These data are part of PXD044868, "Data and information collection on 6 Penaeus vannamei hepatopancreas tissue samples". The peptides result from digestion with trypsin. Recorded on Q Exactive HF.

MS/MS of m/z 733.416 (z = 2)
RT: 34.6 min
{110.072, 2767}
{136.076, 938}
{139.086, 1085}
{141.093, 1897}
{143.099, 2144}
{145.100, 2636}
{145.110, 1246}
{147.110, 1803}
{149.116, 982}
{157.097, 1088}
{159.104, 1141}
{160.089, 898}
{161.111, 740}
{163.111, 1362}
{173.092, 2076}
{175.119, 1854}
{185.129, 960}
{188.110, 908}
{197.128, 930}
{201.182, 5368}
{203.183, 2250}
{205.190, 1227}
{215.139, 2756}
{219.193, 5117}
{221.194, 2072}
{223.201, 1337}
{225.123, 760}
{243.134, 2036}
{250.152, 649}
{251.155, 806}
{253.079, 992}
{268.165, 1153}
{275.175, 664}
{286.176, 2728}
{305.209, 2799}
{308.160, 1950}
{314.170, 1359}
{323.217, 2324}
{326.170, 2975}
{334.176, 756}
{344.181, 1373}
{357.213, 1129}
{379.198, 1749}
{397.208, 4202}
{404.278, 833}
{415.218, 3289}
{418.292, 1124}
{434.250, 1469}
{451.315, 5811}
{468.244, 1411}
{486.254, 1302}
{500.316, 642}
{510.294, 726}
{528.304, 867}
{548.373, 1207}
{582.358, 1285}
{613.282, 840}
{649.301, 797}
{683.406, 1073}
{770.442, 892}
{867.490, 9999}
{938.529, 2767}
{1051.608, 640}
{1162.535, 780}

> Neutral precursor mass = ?
1464.817 Da [(m/z − 1.00728) × 2].

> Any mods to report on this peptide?
Yes; an iTRAQ 8-plex tag on K11.

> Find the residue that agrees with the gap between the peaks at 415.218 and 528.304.
gap=113.086; residue=leucine or isoleucine (L/I); residue mass=113.084

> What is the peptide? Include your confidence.
EITALAPSTMK(itraq8)
ID confidence: firm

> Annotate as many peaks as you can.
215.14 a2; 225.12 b2-H2O; 243.13 b2; 268.17 ITA-H2O internal; 286.18 ITA internal; 326.17 b3-H2O; 344.18 b3; 357.21 TALA internal; 397.21 b4-H2O; 415.22 b4; 434.25 y5(2+); 451.32 y1; 510.29 b5-H2O; 528.30 b5; 582.36 y2; 683.41 y3; 770.44 y4; 867.49 y5; 938.53 y6; 1051.61 y7

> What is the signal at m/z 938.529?
Ion: y6. m/z: 938.529. Corresponds to the last 6 residues (APSTMK), charge 1+.

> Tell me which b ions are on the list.
b2, b3, b4 and b5.

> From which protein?
Tyrosine decarboxylase (A0A8F6U9R9), residues 720 to 730 (shared; other genes: 5).

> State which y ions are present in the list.
y1, y2, y3, y4, y5, y6 and y7.